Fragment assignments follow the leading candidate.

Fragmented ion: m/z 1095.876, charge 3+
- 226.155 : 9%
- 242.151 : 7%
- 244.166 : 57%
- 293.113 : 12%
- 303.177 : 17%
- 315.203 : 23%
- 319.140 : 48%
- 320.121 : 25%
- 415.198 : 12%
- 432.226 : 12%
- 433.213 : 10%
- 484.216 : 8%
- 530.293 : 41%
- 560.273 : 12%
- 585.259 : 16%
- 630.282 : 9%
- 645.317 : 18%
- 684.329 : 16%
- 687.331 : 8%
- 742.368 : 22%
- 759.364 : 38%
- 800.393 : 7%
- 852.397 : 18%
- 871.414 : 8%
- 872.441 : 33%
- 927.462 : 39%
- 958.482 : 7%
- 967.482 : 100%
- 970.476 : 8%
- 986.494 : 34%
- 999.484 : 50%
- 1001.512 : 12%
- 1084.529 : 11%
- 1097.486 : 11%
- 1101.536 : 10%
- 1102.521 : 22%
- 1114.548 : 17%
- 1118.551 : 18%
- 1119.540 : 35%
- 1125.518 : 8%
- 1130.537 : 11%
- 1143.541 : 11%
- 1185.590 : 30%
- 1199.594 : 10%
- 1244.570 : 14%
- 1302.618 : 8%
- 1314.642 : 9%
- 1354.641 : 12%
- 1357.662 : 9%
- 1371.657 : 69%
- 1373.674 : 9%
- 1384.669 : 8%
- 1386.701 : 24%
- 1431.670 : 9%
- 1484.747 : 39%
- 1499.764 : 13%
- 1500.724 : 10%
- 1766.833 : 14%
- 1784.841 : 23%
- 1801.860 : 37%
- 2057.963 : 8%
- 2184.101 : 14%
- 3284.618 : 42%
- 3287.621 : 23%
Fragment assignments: 244.166 [y2], 315.203 [y3], 530.293 [y5], 645.317 [y6], 759.364 [y7], 872.441 [y8], 986.494 [y9], 1114.548 [y10], 1185.590 [y11], 1314.642 [y12], 1371.657 [y13], 1484.747 [y14], 1084.529 [y21^2], 319.140 [b3], 432.226 [b4], 560.273 [b5], 1118.551 [b10], 1302.618 [b12], 1801.860 [b17], 226.155 [y2-H2O], 1354.641 [y13-NH3], 415.198 [b4-NH3], 630.282 [b6-NH3], 1101.536 [b10-NH3], 1500.724 [b14-NH3], 1784.841 [b17-NH3], 242.151 [internal IQ], 585.259 [internal PSQSAN]
Best match: NGFIQSLKDDPSQSANVLGEAQNLNDSQAPK (fair, 75%)

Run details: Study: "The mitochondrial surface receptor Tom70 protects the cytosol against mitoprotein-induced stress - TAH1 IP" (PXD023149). Origin (species): Saccharomyces cerevisiae. Experimental condition: material: cell lysate; extract: GFP-Trap immunoprecipitate. The digesting enzyme was trypsin. The peptides were measured on Q Exactive HF. These are deconvoluted peaks, so an ion of higher charge, the precursor included, can appear at its 1+ m/z.